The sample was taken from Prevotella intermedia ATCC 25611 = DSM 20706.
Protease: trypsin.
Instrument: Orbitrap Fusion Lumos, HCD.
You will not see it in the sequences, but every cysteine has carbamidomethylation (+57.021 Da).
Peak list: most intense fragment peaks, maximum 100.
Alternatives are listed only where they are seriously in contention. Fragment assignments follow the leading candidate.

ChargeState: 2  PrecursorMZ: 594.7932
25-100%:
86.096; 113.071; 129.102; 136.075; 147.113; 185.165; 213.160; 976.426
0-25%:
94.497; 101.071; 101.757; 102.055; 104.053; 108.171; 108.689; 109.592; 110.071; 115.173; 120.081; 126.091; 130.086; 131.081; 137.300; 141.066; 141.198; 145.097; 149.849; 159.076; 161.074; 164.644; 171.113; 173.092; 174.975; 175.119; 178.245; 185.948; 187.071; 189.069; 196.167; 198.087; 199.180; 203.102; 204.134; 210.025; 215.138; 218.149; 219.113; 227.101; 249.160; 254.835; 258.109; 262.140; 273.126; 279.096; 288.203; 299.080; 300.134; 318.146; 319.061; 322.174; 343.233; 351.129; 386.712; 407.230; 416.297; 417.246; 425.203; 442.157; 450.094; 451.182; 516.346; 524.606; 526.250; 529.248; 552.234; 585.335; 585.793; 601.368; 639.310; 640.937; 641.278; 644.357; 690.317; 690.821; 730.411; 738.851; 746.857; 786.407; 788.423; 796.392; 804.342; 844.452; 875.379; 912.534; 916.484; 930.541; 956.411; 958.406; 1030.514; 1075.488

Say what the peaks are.
y1 at 147.113, y2 at 262.140, y3 at 425.203, y4 at 526.250, y5 at 641.278, y6 at 804.342, y7 at 875.379, y8 at 976.426, y9 at 1075.488, b2 at 213.160, y1-H2O at 129.102, y1-NH3 at 130.086, y9-H2O^2 at 529.248, a2 at 185.165, parent-H2O^2 at 585.793, internal TAYD at 451.182, L/I immonium at 86.096, Y immonium at 136.075

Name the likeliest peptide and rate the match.
#1 IVTAYDTYDK (firm, 99%)

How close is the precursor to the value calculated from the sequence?
m/z (calc) = 594.7928; error = +0.7 ppm.

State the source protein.
PhoH-like protein (CTI18_07220, A0A2G8IC93), residues 302 to 311 (other genes whose proteins hold it: 11).

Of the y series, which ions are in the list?
y1, y2, y3, y4, y5, y6, y7, y8 and y9.